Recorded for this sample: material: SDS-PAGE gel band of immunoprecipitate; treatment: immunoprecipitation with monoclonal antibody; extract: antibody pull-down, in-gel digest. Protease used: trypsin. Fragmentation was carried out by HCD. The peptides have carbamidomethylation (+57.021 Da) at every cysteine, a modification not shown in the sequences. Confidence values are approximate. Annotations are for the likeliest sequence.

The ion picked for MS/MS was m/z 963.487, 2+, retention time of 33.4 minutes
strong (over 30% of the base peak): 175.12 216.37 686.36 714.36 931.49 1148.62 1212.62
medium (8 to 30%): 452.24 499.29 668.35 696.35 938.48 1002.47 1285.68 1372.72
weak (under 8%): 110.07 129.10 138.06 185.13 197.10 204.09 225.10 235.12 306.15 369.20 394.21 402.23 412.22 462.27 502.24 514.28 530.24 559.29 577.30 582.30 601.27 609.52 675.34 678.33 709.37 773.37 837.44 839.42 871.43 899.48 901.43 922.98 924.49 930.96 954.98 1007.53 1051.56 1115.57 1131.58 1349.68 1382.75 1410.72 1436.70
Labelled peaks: immonium H = 110.07; y1 = 175.12; b2 = 185.13; internal TGF = 306.15; y3 = 369.20; y4-CH4SO = 452.24; b6-H2O = 559.29; b6 = 577.30; y12 2+ = 675.34; a7 = 686.36; b7-H2O = 696.35; y7-CH4SO = 709.37; b7 = 714.36; y7 = 773.37; y8-CH4SO = 837.44; y16-CH4SO 2+ = 839.42; y16 2+ = 871.43; y8 = 901.43; b9 = 924.49; parent-CH4SO 2+ = 931.49; y9-CH4SO = 938.48; parent-NH3 2+ = 954.98; y9 = 1002.47; b10-H2O = 1007.53; y10-CH4SO = 1051.56; y10 = 1115.57; y11-CH4SO = 1148.62; y11 = 1212.62; y12-CH4SO = 1285.68; y12 = 1349.68; y13-CH4SO = 1372.72; a14 = 1382.75; b14 = 1410.72; y13 = 1436.70
Possible identities:
- LATGFSHPLTQSAVM(ox)GHR: very high, 99%
PTMs: oxidation on M15 | Elemental formula: C83H132N26O25S | Matched intensity: 78% | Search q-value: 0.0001 | Species: Homo sapiens | Measured neutral mass: 1924.959 Da | Stretches of unproven order: L1-A2, T3-F5, S12-V14, G16-H17